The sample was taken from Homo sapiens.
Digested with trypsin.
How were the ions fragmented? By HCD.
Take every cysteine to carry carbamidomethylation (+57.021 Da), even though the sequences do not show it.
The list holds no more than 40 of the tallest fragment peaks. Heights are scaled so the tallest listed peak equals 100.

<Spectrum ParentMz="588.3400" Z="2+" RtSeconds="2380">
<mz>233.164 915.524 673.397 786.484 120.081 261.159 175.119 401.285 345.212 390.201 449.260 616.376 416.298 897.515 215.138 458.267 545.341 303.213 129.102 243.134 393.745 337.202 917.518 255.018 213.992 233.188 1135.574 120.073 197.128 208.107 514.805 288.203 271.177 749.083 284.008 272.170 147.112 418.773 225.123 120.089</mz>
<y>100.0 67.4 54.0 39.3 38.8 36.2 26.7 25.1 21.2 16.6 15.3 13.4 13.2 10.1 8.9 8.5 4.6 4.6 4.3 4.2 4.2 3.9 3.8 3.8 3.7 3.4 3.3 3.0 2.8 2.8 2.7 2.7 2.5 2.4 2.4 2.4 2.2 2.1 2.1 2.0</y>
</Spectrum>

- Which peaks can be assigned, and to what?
  175.119 y1 +R, 303.213 y2 +K, 416.298 y3 +I, 545.341 y4 +E, 616.376 y5 +A, 673.397 y6 +G, 337.202 y6(2+), 786.484 y7 +L, 393.745 y7(2+), 915.524 y8 +E, 458.267 y8(2+), 514.805 y9(2+) +I, 261.159 b2 +FI, 390.201 b3 +E, 897.515 y8-18, 449.260 y8-18(2+), 233.164 a2, 215.138 int(IE-28), 225.123 int(IE-18), 243.134 int(IE), 120.081 immonium F

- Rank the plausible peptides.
  FIELGAEIKR
Match confidence: 99%
Close rivals: none in contention

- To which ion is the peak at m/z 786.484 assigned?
  m/z 786.484 is identified as y7, representing the last 7 residues (LGAEIKR), charge 1+.